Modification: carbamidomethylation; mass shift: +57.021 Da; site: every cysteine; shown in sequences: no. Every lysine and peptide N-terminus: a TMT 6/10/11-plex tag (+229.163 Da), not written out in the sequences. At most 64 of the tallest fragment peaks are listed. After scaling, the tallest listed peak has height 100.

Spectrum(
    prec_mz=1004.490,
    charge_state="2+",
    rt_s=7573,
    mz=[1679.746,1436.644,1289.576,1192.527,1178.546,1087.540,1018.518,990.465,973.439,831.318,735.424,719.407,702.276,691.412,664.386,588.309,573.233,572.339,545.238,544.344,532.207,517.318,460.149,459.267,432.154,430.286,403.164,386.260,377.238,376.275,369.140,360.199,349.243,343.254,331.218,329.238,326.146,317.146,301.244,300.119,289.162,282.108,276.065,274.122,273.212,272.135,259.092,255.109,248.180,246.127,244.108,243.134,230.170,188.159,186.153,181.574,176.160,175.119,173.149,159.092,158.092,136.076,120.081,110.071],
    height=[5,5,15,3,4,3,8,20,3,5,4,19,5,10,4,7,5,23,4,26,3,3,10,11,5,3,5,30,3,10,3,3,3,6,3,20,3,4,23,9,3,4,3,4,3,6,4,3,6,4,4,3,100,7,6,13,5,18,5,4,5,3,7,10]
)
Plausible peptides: {"VGWFPSDCLEEVANR": "firm, 99%"}
Modified residues: only the fixed ones
Explained intensity: 78%
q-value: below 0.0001
Source protein: SH3 and multiple ankyrin repeat domains protein 1 (Shank1, D3YZU1)
Order taken from the database: S6-D7, L9-E10
Fragment matches:
175.119: y1+
289.162: y2+
360.199: y3+
459.267: y4+
588.309: y5+
990.465: y8+
1192.527: y10+
1289.576: y11+
1436.644: y12+
1679.746: y14+
329.238: b1+
386.260: b2+
572.339: b3+
719.407: b4+
1018.518: b7+
1178.546: b8+
158.092: y1-NH3+
272.135: y2-NH3+
973.439: y8-NH3+
301.244: a1+
544.344: a3+
691.412: a4+
243.134: int. LE
244.108: int. GW
246.127: int. CL-CO
259.092: int. EE
274.122: int. CL
276.065: int. DC
282.108: int. PSD-H2O
300.119: int. PSD
403.164: int. CLE
460.149: int. PSDC
532.207: int. CLEE
573.233: int. PSDCL
702.276: int. PSDCLE
120.081: immonium F
159.092: immonium W
230.170: intact tag

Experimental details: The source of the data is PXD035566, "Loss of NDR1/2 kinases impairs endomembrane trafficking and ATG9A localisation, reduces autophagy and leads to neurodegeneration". Sample: Mus musculus. Recorded for this sample: strain: C57BL/6J background; material: hippocampus; time: postnatal day 20; extract: total proteome (phospho-enrichment flow-through), high-pH reversed-phase fraction; tmt mix: 5 control and 5 Ndr1/2 double knockout hippocampi; fraction: high-pH fraction 4. Digestion protease: trypsin. Fragmentation by HCD; spectra measured on Orbitrap Eclipse.